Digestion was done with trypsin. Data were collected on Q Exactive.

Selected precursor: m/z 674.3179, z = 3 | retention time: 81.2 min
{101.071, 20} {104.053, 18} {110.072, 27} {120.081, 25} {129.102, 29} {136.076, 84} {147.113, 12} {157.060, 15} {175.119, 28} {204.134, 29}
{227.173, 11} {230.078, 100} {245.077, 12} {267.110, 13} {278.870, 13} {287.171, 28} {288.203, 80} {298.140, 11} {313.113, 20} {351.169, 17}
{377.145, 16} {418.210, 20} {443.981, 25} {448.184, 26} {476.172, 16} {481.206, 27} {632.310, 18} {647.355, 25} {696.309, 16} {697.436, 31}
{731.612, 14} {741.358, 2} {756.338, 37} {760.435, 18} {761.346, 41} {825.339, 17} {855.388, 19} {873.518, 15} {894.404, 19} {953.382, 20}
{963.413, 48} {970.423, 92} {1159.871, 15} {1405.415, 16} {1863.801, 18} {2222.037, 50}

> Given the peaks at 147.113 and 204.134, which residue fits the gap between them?
Here the gap is 57.021, a match for glycine (G) with its residue mass of 57.021.

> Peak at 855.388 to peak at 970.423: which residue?
Taking the difference yields 115.035, in agreement with aspartate (D), residue mass 115.027.

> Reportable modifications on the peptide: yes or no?
Yes. To be listed: oxidation on M15.

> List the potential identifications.
NDFLHEVDIIEDVMM[Oxidation]GK - high

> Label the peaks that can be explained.
mz,ion
104.053,imm M
110.072,imm H
120.081,imm F
129.102,y1-H2O
147.113,y1
204.134,y2
230.078,b2
287.171,y3-CH4SO
351.169,y3
377.145,b3
418.210,y4-CH4SO
481.206,internal HEVD
632.310,y6-CH4SO
696.309,y6
756.338,b6
761.346,y7-CH4SO
825.339,y7
855.388,b7
953.382,b8-NH3
970.423,b8

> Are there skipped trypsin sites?
There are none.